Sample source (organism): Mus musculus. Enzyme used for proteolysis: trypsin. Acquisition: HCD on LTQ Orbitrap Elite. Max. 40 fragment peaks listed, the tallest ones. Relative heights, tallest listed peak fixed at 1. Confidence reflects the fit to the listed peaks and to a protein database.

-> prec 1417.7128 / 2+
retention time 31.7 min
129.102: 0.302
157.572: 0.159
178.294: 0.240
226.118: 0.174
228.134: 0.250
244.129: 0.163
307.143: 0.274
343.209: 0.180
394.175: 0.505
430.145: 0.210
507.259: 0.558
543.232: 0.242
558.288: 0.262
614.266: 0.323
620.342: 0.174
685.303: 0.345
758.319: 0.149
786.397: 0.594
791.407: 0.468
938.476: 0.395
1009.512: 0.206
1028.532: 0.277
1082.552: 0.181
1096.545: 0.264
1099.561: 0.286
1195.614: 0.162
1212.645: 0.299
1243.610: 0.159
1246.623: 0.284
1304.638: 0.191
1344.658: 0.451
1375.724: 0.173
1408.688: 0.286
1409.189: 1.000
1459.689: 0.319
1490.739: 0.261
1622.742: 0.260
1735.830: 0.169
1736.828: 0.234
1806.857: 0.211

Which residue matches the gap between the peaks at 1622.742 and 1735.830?
Spacing 113.088 -> leucine or isoleucine (L/I), residue mass 113.084.

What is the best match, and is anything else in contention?
NLDKSIDNKALYDTFSAFGNILSC(+57.02)K (99%)

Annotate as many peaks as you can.
mz,ion
129.10,y1-H2O
228.13,b2
244.13,int DK
307.14,y2
394.18,y3
507.26,y4
558.29,b5
620.34,y5
786.40,b7
791.41,y7
938.48,y8
1009.51,y9
1028.53,b9
1082.55,b10-NH3
1096.55,y10
1099.56,b10
1212.65,b11
1243.61,y11
1246.62,y22^2
1344.66,y12
1375.72,b12
1408.69,p-H2O^2
1409.19,p-NH3^2
1459.69,y13
1490.74,b13
1622.74,y14
1735.83,y15
1736.83,y15 isotope
1806.86,y16

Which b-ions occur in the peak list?
b2, b5, b7, b9, b10, b11, b12 and b13.

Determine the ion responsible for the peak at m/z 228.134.
m/z 228.134: b2, the first 2 residues (NL), charge 1+.

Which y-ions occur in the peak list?
y2, y3, y4, y5, y7, y8, y9, y10, y11, y12, y13, y14, y15, y16 and y22.